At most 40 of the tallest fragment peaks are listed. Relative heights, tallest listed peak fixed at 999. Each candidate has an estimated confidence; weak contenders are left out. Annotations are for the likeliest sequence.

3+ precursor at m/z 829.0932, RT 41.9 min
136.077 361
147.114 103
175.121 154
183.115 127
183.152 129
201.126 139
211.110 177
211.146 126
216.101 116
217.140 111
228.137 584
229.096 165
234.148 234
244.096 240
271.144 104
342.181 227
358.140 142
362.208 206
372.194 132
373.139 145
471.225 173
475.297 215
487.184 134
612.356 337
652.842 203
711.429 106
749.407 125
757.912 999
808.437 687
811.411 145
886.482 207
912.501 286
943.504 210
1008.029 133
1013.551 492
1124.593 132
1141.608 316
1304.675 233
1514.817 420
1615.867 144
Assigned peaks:
757.912: y13++
808.437: y14++
228.137: b2
1013.551: y9
1514.817: y13
136.077: imm. Y
612.356: y5
1141.608: y10
912.501: y8
244.096: int. NE
234.148: y2
1304.675: y11
342.181: b3
475.297: y4
943.504: y17++
886.482: y16++
362.208: y3
652.842: y11++
211.110: b2-NH3
471.225: b4
229.096: int. NN
373.139: int. NEE
1615.867: y14
358.140: int. NNE
201.126: int. VT
487.184: int. NNEE
1008.029: y18++
1124.593: y10-NH3
372.194: int. NGVT
183.152: int. PL-CO
183.115: int. VT-H2O
211.146: int. PL
216.101: int. QS
711.429: y6
271.144: int. NGV
147.114: y1
Sequence: INNEENGVTPLYQTSNVHLQSK
Assignment confidence: 99%
Monoisotopic mass: 2484.2245 Da
Error: +13.4 ppm
Backbone bonds with an ion: 17 of 21
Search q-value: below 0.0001

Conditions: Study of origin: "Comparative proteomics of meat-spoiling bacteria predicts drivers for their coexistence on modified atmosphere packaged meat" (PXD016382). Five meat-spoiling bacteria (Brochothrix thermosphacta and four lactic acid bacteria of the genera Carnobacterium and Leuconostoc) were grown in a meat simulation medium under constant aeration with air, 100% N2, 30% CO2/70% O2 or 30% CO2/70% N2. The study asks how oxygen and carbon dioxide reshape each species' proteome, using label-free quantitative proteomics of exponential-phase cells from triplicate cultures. Conditions of this sample: material: bacterial cells; medium: meat simulation medium; time: exponential growth phase. Proteolytic enzyme: trypsin. These are HCD spectra acquired on Q Exactive HF-X.